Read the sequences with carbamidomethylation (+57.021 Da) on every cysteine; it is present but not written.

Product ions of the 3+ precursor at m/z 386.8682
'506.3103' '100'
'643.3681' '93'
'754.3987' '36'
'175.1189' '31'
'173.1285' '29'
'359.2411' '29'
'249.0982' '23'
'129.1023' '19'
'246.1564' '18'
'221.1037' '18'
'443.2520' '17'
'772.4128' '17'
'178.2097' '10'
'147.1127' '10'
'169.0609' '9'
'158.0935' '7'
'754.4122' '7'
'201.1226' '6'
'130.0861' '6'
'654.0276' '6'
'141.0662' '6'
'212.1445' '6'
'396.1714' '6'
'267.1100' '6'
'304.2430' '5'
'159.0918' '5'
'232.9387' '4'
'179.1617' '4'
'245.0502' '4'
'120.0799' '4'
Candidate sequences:
  EGSLEHFLAR [99%]
Mods: none | Elemental formula: C51H79N15O16 | Calculated mass: 1157.5829 Da | Explained intensity: 79% | Residues the ladder does not order: E1-S3
Peaks accounted for:
- 175.1189: y1
- 246.1564: y2
- 359.2411: y3
- 506.3103: y4
- 643.3681: y5
- 772.4128: y6
- 443.2520: y7²⁺
- 158.0935: y1-NH3
- 754.3987: y6-H2O
- 169.0609: b2-H2O
- 173.1285: int. SL-CO
- 201.1226: int. SL
- 249.0982: int. EH-H2O
- 267.1100: int. EH
- 120.0799: imm(F)

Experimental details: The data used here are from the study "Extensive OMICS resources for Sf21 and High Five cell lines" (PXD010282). Species in the dataset: Spodoptera frugiperda and Trichoplusia ni. Recorded for this sample: strain: High Five; material: cells; extract: tryptic peptides, high pH reversed-phase prefractionated; method: MaxQuant Andromeda peak list, HCD FTMS. Enzyme: trypsin. Fragments with a clear isotope pattern were recalculated as singly charged ions.